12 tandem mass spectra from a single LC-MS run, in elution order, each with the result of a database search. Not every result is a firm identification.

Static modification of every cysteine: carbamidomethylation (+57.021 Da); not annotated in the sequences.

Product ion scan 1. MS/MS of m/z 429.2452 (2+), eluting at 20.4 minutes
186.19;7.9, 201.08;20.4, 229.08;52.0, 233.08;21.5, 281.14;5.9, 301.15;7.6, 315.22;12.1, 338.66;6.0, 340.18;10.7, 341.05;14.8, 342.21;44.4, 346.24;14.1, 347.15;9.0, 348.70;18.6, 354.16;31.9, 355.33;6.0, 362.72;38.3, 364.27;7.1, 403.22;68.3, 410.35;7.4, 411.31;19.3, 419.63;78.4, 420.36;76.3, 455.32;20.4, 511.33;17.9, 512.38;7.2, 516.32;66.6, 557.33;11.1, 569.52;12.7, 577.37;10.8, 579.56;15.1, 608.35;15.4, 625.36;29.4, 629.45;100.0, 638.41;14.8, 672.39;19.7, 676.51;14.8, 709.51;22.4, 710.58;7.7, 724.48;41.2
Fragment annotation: a2 (201.08) | b2 (229.08) | y6 2+ (315.22) | b3 (342.21) | y3 (346.24) | y4 (403.22) | precursor-H2O 2+ (420.36) | b4 (455.32) | y5 (516.32) | y6 (629.45)
Possible peptides:
- VEIIGGNR 0.99
Precursor mass error: -1.0 ppm
Share of listed intensity explained: 47%
Taxon: Bacillus subtilis
Stretches of unproven order: V1-E2, G6-R8

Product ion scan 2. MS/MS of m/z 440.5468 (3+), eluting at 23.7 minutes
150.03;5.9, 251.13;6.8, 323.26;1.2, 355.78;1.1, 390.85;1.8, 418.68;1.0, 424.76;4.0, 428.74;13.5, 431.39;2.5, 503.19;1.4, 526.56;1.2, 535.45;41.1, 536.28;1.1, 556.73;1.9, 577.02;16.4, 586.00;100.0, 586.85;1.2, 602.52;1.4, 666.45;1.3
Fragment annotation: y1 (150.03) | y2 (251.13) | b7 2+ (428.74) | b9 2+ (535.45) | b10-H2O 2+ (577.02) | b10 2+ (586.00)
Possible peptides:
- YKEHSPDLVTM 0.85
Precursor mass error: -3.2 ppm
Share of listed intensity explained: 90%
Taxon: Bacillus subtilis
Stretches of unproven order: Y1-D7, L8-V9

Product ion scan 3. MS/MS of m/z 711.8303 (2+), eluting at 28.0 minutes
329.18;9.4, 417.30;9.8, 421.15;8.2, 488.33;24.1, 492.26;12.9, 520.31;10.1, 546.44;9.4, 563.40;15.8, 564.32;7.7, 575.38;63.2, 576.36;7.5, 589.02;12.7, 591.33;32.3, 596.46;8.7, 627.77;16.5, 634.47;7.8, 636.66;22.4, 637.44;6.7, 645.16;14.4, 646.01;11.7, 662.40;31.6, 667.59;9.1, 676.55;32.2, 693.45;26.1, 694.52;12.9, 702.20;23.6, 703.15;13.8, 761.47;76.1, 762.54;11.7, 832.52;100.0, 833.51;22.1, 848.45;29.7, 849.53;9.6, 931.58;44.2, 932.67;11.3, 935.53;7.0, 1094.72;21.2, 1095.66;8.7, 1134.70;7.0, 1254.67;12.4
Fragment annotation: b3 (329.18) | y3 (417.30) | y4 (488.33) | b4 (492.26) | a5 (563.40) | y5 (575.38) | y5 M+1 (576.36) | b5 (591.33) | a6 (634.47) | b6 (662.40) | y11-H2O 2+ (667.59) | y11 2+ (676.55) | y6 (761.47) | y6 M+1 (762.54) | y7 (832.52) | y7 M+1 (833.51) | b7 (848.45) | b7 M+1 (849.53) | y8 (931.58) | y8 M+1 (932.67) | b8 (935.53) | y9 (1094.72) | y9 M+1 (1095.66) | b10 (1134.70) | y10 (1254.67)
Possible peptides:
- APCYVAWSAQNR 0.99
Precursor mass error: -3.5 ppm
Share of listed intensity explained: 75%
Taxon: Bacillus subtilis
Stretches of unproven order: N11-R12

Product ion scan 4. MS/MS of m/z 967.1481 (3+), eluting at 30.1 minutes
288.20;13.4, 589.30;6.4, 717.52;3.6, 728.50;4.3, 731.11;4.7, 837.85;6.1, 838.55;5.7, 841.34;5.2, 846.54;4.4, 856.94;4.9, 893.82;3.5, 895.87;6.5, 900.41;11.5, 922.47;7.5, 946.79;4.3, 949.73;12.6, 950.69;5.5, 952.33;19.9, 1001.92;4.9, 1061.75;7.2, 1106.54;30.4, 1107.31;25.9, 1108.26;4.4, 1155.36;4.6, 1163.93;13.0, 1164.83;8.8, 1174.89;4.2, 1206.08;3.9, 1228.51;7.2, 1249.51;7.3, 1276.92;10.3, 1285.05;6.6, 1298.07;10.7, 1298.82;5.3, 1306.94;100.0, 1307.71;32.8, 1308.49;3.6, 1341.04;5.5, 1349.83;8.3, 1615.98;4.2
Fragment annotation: y2 (288.20) | y5 (589.30) | y6 (717.52) | y14 2+ (837.85) | y7 (846.54) | y22 3+ (856.94) | y16 2+ (952.33) | y9 (1061.75) | y19 2+ (1106.54) | y20 2+ (1163.93) | y22 2+ (1285.05) | b23-NH3 2+ or b23-H2O 2+ (1298.07) | b23 2+ (1306.94)
Possible peptides:
- TTENQNPLVLDKNEEISQQ[Deamidated]KADDIR 0.70
- TTENQNPLVLDKNEEISQ[Deamidated]QKADDIR 0.20
The site of the modification is ambiguous.
Taxon: Bacillus subtilis

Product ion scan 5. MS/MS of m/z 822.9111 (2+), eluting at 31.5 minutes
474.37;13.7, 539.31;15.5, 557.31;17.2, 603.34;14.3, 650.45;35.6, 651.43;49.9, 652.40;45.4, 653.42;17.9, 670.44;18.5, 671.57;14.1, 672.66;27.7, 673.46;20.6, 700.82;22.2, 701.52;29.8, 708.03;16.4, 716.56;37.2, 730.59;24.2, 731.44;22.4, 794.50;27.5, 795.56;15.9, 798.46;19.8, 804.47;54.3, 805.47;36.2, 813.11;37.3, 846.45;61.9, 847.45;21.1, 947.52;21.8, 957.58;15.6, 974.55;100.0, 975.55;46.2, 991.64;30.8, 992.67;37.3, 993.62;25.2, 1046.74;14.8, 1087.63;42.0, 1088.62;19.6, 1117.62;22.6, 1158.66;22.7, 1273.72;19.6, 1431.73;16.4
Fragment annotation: y4 (474.37) | b6-H2O (539.31) | b6 (557.31) | y5 (603.34) | b7 (670.44) | y13 2+ (716.56) | y6 (731.44) | b8 (798.46) | precursor-H2O 2+ (813.11) | y7 (846.45) | y7 M+1 (847.45) | y8-NH3 (957.58) | y8 (974.55) | y8 M+1 (975.55) | y9 (1087.63) | y9 M+1 (1088.62) | y10 (1158.66) | y11 (1273.72) | y13 (1431.73)
Possible peptides:
- VISADALQDQEEVAR with an M+1 precursor 0.90
Share of listed intensity explained: 49%
Taxon: Bacillus subtilis
Stretches of unproven order: V1-I2, S3-A4, E12-R15

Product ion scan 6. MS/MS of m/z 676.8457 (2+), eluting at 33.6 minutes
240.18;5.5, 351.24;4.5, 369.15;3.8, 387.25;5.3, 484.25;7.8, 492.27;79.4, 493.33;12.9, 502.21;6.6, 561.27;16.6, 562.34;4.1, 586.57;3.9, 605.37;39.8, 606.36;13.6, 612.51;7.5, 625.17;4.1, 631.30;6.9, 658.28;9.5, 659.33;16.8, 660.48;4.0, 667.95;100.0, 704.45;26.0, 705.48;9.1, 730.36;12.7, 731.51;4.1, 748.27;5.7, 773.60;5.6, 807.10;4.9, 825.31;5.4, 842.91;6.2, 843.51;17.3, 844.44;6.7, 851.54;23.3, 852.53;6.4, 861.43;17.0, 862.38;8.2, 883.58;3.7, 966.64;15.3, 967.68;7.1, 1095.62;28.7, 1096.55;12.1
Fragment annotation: b2-H2O (240.18) | b3-H2O (369.15) | b3 (387.25) | b4-H2O (484.25) | y4 (492.27) | y4 M+1 (493.33) | b4 (502.21) | y5 (605.37) | y5 M+1 (606.36) | y10 2+ (612.51) | b5-H2O (631.30) | precursor-H2O 2+ (667.95) | y6 (704.45) | y6 M+1 (705.48) | b6-H2O (730.36) | b6-H2O M+1 (731.51) | b6 (748.27) | b7-H2O (843.51) | y7 (851.54) | y7 M+1 (852.53) | b7 (861.43) | b7 M+1 (862.38) | y8 (966.64) | y8 M+1 (967.68) | y9 (1095.62) | y9 M+1 (1096.55)
Possible peptides:
- EKEDFVLPGYR 0.99
Precursor mass error: -0.3 ppm
Share of listed intensity explained: 83%
Taxon: Bacillus subtilis
Stretches of unproven order: P8-R11

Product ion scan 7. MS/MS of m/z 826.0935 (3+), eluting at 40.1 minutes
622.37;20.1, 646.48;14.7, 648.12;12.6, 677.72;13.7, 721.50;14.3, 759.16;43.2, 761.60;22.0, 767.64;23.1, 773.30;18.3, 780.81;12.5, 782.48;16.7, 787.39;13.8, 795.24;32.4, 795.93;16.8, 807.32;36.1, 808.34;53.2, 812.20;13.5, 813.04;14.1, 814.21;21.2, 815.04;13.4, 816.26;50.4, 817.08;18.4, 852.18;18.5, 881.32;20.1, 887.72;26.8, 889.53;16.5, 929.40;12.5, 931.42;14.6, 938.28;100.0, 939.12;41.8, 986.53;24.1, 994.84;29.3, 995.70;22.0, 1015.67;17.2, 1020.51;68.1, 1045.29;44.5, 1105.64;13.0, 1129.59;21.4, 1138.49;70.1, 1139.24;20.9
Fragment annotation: y6 or y12 2+ (646.48) | y22 3+ (759.16) | b8 (773.30) | y15 2+ (795.24) | y16 2+ (852.18) | y17 2+ (887.72) | y8 (889.53) | y18 2+ (938.28) | y19 2+ (994.84) | b20 2+ (1015.67) | y20 2+ (1045.29) | y10 (1105.64) | y22 2+ (1138.49)
Possible peptides:
- VTGETITAIGKLDATDNETVIDAK with an M+1 precursor 0.55
- VTGETITAIGKLDATDN[Deamidated]ETVIDAK 0.05
Either deamidation, or the instrument picked a heavier isotope.

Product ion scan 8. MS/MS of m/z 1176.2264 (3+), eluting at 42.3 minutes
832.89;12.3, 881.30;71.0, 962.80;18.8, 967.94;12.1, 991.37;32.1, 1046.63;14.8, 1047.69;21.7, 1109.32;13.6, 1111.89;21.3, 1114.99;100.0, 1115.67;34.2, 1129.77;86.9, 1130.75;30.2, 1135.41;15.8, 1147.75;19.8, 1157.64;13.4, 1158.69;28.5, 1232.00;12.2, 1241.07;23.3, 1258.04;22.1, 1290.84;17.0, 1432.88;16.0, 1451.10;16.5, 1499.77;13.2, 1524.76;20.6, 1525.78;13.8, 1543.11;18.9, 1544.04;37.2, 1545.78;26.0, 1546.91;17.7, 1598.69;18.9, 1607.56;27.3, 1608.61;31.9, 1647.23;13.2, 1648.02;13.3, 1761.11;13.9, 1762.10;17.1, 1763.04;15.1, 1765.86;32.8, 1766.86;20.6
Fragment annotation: y17 2+ (881.30) | y18 2+ (962.80) | y19 2+ (991.37) | b9 (1046.63) | y20 2+ (1047.69) | y30 3+ (1114.99) | y12 (1129.77) | y12 M+1 (1130.75) | b10-H2O (1157.64) | b10-NH3 (1158.69) | y13 (1258.04) | y24 2+ (1290.84) | y27 2+ (1499.77) | y17 (1761.11) | y17 M+1 (1762.10)
Possible peptides:
- SPKESCEEVEQ[Deamidated]ELGYPCFVKPANLGSSVGISK 0.60
- SPKESCEEVEQELGYPCFVKPAN[Deamidated]LGSSVGISK 0.10
The site of the modification is ambiguous.

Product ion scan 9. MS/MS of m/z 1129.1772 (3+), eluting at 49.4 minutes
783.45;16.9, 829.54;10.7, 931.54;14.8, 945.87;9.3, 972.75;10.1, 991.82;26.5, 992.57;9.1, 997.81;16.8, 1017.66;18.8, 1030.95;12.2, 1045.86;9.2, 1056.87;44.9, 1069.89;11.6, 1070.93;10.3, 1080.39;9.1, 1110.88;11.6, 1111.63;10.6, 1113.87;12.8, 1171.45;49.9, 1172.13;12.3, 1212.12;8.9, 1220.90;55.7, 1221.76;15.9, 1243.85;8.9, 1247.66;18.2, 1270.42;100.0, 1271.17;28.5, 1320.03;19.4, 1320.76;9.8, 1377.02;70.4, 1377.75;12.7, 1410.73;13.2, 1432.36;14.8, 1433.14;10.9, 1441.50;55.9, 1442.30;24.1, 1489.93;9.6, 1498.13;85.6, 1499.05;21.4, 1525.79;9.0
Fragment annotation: y6 (783.45) | b8-NH3 (829.54) | y8 (1017.66) | y28 3+ (1080.39) | y19 2+ (1171.45) | y20 2+ (1220.90) | y10 (1247.66) | y21 2+ (1270.42) | y23 2+ (1377.02) | y11 (1410.73) | y24 2+ (1441.50) | y25 2+ (1498.13) | y12 (1525.79)
Possible peptides:
- FGSVLENVVVDEDTREAN[Deamidated]YDDSFYTENTR 0.85
Precursor mass error: +5.7 ppm
Share of listed intensity explained: 56%
Taxon: Bacillus subtilis
Stretches of unproven order: G2-V4, N7-V8, D11-A17, S22-F23, Y24-R29

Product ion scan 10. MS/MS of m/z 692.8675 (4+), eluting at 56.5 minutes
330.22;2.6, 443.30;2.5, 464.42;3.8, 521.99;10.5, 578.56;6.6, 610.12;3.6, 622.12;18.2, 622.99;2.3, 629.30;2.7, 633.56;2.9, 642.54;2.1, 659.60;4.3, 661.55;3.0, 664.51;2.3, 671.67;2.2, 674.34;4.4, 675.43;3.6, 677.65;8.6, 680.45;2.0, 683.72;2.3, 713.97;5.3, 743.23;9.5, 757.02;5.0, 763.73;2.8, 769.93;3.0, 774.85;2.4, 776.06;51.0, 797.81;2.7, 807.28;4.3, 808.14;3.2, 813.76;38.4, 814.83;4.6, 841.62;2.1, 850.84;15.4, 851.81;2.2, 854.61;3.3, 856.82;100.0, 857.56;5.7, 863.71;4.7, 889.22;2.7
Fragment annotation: b3 (330.22) | b4 (443.30) | y9 2+ (521.99) | y11 2+ (622.12) | b6 (629.30) | y12-H2O 2+ (677.65) | y13 2+ or y6 (743.23) | y20 3+ (776.06) | y21 3+ (813.76) | y22 3+ (856.82)
Possible peptides:
- SLELGEYFKSELESIDSPVIKEVR with an M+1 precursor 0.99
Share of listed intensity explained: 68%
Taxon: Bacillus subtilis
Stretches of unproven order: S1-L2, G5-E6, Y7-E13, S14-I15, D16-R24

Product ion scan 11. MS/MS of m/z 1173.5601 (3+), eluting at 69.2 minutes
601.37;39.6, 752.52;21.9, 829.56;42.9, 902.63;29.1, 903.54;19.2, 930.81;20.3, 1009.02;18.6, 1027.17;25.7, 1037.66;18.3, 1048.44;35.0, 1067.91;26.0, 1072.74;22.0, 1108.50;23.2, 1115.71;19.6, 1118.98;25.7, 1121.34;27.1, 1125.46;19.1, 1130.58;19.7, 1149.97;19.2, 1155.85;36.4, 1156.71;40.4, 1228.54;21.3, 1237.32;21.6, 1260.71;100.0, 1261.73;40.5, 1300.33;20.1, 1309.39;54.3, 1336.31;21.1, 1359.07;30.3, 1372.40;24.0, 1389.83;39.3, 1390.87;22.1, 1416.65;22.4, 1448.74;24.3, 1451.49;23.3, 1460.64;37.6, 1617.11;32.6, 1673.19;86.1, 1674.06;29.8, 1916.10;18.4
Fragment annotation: y5 (601.37) | y7 (829.56) | b8 (902.63) | b8 M+1 (903.54) | b18 2+ (1009.02) | y19 2+ (1067.91) | y9 (1072.74) | b20-H2O 2+ (1121.34) | y10-NH3 (1156.71) | y11 (1260.71) | y11 M+1 (1261.73) | y23-H2O 2+ (1300.33) | y23 2+ (1309.39) | y24 2+ (1359.07) | y12 (1389.83) | y12 M+1 (1390.87) | y25 2+ (1416.65) | b30 2+ (1673.19) | b17 (1916.10)
Possible peptides:
- MSDLLQDVNQQLDQ[Deamidated]TANTLESTDQDIANQIR 0.25
- MSDLLQDVNQQLDQTANTLESTDQDIANQIR with an M+1 precursor 0.20
- MSDLLQDVNQQLDQTAN[Deamidated]TLESTDQDIANQIR 0.20
- MSDLLQDVN[Deamidated]QQLDQTANTLESTDQDIANQIR 0.05

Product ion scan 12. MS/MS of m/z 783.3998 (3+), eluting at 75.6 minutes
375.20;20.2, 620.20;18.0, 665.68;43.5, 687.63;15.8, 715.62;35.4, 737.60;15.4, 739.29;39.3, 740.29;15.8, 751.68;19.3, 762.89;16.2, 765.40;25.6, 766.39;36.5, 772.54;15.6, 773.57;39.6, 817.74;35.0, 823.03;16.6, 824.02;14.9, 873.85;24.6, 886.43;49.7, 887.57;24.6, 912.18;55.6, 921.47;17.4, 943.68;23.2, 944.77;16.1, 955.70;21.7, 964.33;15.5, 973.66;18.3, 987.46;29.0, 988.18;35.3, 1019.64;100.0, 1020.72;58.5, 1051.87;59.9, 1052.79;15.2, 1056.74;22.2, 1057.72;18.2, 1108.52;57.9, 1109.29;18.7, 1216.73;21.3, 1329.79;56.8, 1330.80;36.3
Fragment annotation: y3 or b4 (375.20) | b13 2+ (665.68) | b8 (715.62) | b16 2+ (823.03) | b17 2+ (873.85) | b10 (943.68) | b10 M+1 (944.77) | b19 2+ (987.46) | y9 (1019.64) | y9 M+1 (1020.72) | b20 2+ (1051.87) | b11 (1056.74) | b11 M+1 (1057.72) | b21 2+ (1108.52) | b12 (1216.73) | b13 (1329.79) | b13 M+1 (1330.80)
Possible peptides:
- GFVAPSGVDLICIPAFTDIQID 0.90
Precursor mass error: +0.2 ppm
Share of listed intensity explained: 52%
Taxon: Bacillus subtilis
Stretches of unproven order: G1-V8, D9-L10, P14-F16, D18-I19

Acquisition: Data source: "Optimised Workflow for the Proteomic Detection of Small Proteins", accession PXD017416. Species: Bacillus subtilis subsp. subtilis str. 168. The sample: strain: 168 trp+; material: cells (intracellular proteins); extract: Arg-C digest; method: LTQ Orbitrap Elite, CID. Peptide fragmentation: CID. Expect fragment mass errors of up to 0.5 m/z.